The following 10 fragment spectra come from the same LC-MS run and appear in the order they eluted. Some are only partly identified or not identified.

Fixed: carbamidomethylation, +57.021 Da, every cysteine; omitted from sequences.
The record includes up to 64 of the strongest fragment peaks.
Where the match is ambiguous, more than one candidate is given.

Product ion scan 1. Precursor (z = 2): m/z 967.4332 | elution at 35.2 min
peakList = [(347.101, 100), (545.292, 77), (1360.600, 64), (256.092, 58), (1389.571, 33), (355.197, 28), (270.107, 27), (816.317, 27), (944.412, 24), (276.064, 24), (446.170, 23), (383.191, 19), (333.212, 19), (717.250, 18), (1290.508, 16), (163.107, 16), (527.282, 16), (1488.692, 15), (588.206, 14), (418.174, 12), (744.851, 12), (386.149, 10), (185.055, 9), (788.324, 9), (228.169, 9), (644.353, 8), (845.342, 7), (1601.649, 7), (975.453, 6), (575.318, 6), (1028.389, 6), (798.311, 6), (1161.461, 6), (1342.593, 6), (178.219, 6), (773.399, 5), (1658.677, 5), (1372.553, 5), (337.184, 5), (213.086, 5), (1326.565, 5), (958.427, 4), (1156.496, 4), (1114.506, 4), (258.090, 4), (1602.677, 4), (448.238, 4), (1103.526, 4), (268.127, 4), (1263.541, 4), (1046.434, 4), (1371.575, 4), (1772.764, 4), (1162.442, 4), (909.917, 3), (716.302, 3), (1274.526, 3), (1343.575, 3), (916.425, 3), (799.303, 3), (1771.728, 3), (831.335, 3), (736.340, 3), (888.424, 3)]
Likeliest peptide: no confident match
Neutral mass: 1932.852 Da

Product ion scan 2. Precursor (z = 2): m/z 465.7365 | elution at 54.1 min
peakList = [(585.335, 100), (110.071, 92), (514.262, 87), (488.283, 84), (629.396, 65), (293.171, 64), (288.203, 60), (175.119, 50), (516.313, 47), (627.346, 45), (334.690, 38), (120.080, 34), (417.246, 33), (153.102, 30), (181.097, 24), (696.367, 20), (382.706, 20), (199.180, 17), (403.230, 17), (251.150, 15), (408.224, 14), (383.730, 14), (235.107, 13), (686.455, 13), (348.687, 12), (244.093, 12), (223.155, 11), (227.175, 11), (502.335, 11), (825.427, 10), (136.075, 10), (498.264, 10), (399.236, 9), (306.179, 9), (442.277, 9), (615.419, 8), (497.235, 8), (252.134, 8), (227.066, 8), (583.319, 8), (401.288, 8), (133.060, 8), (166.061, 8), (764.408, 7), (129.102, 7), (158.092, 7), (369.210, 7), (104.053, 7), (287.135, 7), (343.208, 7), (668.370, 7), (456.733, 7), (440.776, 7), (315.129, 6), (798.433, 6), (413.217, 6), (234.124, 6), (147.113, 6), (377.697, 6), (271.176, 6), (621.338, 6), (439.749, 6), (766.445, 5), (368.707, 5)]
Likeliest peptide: DFT(-h2o)PAELR (fairly high, 90%)
Monoisotopic mass: 929.4607 Da | Precursor mass error: -2.4 ppm | Explained intensity: 45% | Backbone bonds with an ion: 7 of 7 | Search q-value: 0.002 | Neutral mass: 929.458 Da
Peaks accounted for: 120.080: imm(F), 153.102: int(T(-h2o)P-CO), 158.092: y1-NH3, 175.119: y1, 181.097: int(T(-h2o)P), 234.124: int(T(-h2o)PA-H2O), 235.107: a2, 252.134: int(T(-h2o)PA), 271.176: y2-NH3, 288.203: y2, 293.171: y5 2+, 334.690: y6 2+, 399.236: y3-H2O, 408.224: y7 2+, 417.246: y3, 456.733: precursor-H2O 2+, 488.283: y4, 585.335: y5, 668.370: y6

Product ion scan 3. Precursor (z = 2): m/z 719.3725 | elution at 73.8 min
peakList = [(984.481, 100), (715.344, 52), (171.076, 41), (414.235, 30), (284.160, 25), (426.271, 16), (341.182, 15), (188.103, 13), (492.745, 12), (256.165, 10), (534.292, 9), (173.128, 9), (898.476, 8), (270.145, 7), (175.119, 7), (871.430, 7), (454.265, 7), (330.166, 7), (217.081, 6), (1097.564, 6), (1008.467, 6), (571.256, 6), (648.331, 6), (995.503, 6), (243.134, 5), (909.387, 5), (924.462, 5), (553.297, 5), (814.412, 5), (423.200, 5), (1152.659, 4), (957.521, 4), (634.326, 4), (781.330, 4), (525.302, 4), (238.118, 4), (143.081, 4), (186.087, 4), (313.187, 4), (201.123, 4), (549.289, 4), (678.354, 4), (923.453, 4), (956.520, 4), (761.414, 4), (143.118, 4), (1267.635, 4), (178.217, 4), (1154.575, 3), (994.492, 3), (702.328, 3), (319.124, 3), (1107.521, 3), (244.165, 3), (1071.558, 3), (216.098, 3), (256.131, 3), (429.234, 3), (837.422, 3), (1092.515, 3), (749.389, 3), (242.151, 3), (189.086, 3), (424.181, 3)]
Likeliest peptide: GLP(ox)GLP(ox)GVPGM(ox)P(ox)GPK (low, 45%); GLP(ox)GLP(ox)GVP(ox)GMP(ox)GPK (very low, 25%)
These differ only in where the modification sits.
Neutral mass: 1436.730 Da
Peaks accounted for (first sequence): 143.081: int(P(ox)G-CO), 143.118: a2, 171.076: int(P(ox)G), 244.165: y2, 256.165: a3, 270.145: int(P(ox)GV), 284.160: b3, 313.187: a4, 341.182: b4, 414.235: y4, 426.271: a5, 454.265: b5, 492.745: y10 2+, 549.289: y11 2+, 553.297: int(P(ox)GLP(ox)GV), 571.256: int(P(ox)GVPGM(ox)), 634.326: y13 2+, 715.344: y7, 814.412: y8, 871.430: y9, 984.481: y10, 1097.564: y11, 1267.635: y13

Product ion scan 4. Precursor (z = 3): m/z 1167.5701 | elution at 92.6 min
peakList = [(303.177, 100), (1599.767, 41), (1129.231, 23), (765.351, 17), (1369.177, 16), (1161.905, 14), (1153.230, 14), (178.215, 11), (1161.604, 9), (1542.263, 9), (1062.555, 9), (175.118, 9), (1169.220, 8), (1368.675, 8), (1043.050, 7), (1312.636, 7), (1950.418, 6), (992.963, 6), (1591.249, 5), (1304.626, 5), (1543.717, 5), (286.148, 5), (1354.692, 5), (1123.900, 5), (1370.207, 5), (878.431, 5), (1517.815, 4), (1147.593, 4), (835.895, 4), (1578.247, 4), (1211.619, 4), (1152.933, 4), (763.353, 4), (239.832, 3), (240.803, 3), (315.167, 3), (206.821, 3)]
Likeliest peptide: REKGAPPPGEPGLSHSGSEQPEQTGLLMGGASGGAR isolated at M+1 (low, 60%)
Neutral mass: 3499.688 Da (M+1 peak)
Peaks accounted for: 175.118: y1, 286.148: b2, 303.177: y3, 315.167: int(EKG), 763.353: y9, 1147.593: y13, 1312.636: b26 2+, 1369.177: b27 2+, 1543.717: y33 2+

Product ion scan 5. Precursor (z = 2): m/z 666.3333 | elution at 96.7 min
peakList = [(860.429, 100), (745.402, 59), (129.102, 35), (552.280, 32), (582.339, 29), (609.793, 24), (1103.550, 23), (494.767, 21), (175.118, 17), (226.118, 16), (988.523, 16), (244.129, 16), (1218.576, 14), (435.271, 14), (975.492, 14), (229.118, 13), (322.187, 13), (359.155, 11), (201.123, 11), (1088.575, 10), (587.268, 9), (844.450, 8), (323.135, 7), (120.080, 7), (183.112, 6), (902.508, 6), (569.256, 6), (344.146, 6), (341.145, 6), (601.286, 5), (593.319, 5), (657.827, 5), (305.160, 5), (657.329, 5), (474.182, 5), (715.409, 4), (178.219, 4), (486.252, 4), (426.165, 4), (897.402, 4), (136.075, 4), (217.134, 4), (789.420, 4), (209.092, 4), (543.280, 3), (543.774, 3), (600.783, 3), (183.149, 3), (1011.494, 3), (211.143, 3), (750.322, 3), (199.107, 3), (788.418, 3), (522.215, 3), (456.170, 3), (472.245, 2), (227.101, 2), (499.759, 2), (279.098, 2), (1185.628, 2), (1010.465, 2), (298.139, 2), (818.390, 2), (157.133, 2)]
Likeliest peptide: LDDKDYFLFR (high, 99%)
Monoisotopic mass: 1330.6558 Da | Precursor mass error: -2.8 ppm | Explained intensity: 75% | Backbone bonds with an ion: 9 of 9 | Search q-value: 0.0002 | Neutral mass: 1330.652 Da
Peaks accounted for: 120.080: imm(F), 136.075: imm(Y), 175.118: y1, 201.123: a2, 229.118: b2, 244.129: int(DK), 279.098: int(DY), 305.160: y2-NH3, 322.187: y2, 344.146: b3, 359.155: int(DDK), 426.165: int(DYF), 435.271: y3, 472.245: b4, 474.182: int(DDKD), 486.252: y7-NH3 2+, 494.767: y7 2+, 522.215: int(DKDY), 543.280: y8-H2O 2+, 552.280: y8 2+, 569.256: b5-H2O, 582.339: y4, 587.268: b5, 600.783: y9-H2O 2+, 601.286: y9-NH3 2+, 609.793: y9 2+, 657.329: precursor-H2O 2+, 657.827: precursor-NH3 2+, 745.402: y5, 750.322: b6, 860.429: y6, 897.402: b7, 988.523: y7, 1103.550: y8, 1218.576: y9

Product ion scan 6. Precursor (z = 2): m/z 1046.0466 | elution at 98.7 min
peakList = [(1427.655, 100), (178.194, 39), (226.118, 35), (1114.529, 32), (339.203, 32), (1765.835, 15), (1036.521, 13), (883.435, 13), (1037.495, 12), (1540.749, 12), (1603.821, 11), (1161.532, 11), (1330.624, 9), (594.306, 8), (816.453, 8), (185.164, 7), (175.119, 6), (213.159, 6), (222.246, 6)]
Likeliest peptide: VLLPQLPSEPTCQENLPR (fairly high, 90%)
Monoisotopic mass: 2090.0830 Da | Precursor mass error: -2.1 ppm | Explained intensity: 71% | Backbone bonds with an ion: 7 of 17 | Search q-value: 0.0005 | Neutral mass: 2090.079 Da
Peaks accounted for: 175.119: y1, 185.164: a2, 213.159: b2, 226.118: int(PQ), 339.203: int(LPQ), 883.435: y15 2+, 1114.529: y9, 1330.624: y11, 1427.655: y12, 1540.749: y13, 1765.835: y15

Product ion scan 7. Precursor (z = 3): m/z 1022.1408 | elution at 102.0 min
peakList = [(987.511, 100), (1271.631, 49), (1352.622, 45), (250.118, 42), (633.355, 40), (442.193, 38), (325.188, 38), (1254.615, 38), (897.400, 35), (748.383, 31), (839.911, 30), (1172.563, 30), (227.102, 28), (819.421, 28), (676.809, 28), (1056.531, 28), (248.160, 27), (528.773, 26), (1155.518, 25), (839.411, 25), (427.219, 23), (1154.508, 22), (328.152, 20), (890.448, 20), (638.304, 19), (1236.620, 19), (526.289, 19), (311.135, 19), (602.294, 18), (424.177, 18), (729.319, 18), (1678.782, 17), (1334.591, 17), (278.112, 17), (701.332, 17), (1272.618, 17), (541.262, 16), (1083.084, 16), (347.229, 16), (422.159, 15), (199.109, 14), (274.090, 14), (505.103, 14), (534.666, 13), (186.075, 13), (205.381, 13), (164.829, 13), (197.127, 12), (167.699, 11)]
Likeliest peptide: NYGSPINPSEIVPETNPTS(ph)PAADGTQVTK (fairly high, 90%)
Monoisotopic mass: 3063.4074 Da | Precursor mass error: -2.2 ppm | Explained intensity: 69% | Backbone bonds with an ion: 12 of 28 | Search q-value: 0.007 | Neutral mass: 3063.401 Da
Peaks accounted for: 197.127: int(VP), 199.109: int(PT), 227.102: int(PE), 248.160: y2, 250.118: a2, 278.112: b2, 325.188: int(PIN), 328.152: int(PET), 347.229: y3, 427.219: int(PSEI), 442.193: int(PETN), 526.289: int(PSEIV), 528.773: y11-H3PO4 2+, 633.355: y6, 676.809: y13 2+, 729.319: b7-NH3, 748.383: y7, 819.421: y8, 890.448: y9, 897.400: y17 2+, 987.511: y10, 1056.531: y11-H3PO4, 1154.508: y11, 1155.518: b11-NH3, 1172.563: b11, 1271.631: b12, 1334.591: y13-H2O, 1352.622: y13

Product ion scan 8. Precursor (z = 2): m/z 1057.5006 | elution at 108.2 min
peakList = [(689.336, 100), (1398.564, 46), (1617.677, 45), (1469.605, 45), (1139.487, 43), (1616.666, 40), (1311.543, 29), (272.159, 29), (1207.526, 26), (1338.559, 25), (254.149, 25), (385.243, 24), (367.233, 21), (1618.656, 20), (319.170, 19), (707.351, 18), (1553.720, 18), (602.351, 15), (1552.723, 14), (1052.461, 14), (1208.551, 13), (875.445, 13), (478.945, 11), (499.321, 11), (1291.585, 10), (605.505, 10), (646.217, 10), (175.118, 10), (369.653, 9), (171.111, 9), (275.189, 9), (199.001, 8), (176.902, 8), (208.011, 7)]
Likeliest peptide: GLTLLFASGDSGAGCW(ox)SVSGR (medium, 70%)
Neutral mass: 2112.987 Da
Peaks accounted for: 171.111: b2, 175.118: y1, 254.149: b3-H2O, 272.159: b3, 319.170: y3, 367.233: b4-H2O, 385.243: b4, 689.336: y6-H2O, 707.351: y6, 1052.461: y10, 1139.487: y11, 1311.543: y13, 1398.564: y14, 1469.605: y15, 1616.666: y16, 1617.677: y16 13C

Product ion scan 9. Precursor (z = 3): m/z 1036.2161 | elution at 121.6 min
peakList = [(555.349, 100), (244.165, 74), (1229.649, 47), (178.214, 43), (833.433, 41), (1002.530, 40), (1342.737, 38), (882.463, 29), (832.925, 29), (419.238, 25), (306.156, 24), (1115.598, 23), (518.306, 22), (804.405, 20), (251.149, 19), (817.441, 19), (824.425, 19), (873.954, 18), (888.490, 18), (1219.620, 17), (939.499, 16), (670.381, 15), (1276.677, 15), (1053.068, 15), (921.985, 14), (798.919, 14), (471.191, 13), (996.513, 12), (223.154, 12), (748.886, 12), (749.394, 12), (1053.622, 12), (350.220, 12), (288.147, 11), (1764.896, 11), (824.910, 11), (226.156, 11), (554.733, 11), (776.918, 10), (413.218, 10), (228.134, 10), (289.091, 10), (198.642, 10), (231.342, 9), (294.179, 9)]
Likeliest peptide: APHLVGPHLGLETGN(deam)GGGVINLNAFDPTLPK (low, 60%)
Neutral mass: 3105.626 Da
Peaks accounted for: 223.154: int(HL-CO), 226.156: y2-H2O, 228.134: int(IN), 244.165: y2, 251.149: int(HL), 288.147: b3-H2O, 306.156: b3, 350.220: int(HLV), 419.238: b4, 518.306: b5, 555.349: y5, 670.381: y6, 817.441: y7, 824.425: b18-H2O 2+, 824.910: b18-NH3 2+, 833.433: b18 2+, 873.954: b19-H2O 2+, 888.490: y8, 939.499: b20 2+, 996.513: b21 2+, 1002.530: y9, 1053.068: b22 2+, 1115.598: y10, 1229.649: y11, 1342.737: y12, 1764.896: b19

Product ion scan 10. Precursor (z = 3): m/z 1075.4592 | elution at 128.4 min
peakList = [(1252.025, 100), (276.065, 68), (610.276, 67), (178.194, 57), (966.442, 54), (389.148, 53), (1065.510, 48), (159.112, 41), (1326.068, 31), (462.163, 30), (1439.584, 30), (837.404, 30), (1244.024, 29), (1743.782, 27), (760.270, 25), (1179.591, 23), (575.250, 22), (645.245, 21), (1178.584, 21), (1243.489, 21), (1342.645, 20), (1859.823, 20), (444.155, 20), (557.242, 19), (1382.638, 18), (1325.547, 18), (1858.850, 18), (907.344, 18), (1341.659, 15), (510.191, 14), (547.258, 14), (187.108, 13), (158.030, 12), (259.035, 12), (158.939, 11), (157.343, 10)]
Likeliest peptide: SVCDLFPSYCHN(deam)GGQCYLVENIGAFCR (medium, 80%)
Neutral mass: 3223.356 Da
Peaks accounted for: 159.112: a2, 187.108: b2, 276.065: int(CD), 389.148: int(CDL), 444.155: b4-H2O, 462.163: b4, 557.242: b5-H2O, 575.250: b5, 610.276: y5, 645.245: int(PSYCH), 760.270: int(PSYCHN(deam)), 837.404: y7, 966.442: y8, 1065.510: y9, 1178.584: y10, 1179.591: y10 13C, 1252.025: y21 2+, 1325.547: y22 2+, 1341.659: y11, 1743.782: y15, 1858.850: y16

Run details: The sample is from Homo sapiens. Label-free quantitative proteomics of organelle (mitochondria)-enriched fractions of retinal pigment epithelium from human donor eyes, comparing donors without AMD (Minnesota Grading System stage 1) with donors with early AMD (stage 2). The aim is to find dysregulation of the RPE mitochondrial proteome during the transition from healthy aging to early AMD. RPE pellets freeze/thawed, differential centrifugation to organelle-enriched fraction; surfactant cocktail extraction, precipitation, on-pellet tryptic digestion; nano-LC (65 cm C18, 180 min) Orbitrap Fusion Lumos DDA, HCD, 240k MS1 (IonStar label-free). Experimental condition: material: retinal pigment epithelium, organelle-enriched fraction; clinical group: early AMD (Minnesota Grading System stage 2). The peptides come from proteins digested with trypsin. Instrument used: Orbitrap Fusion Lumos.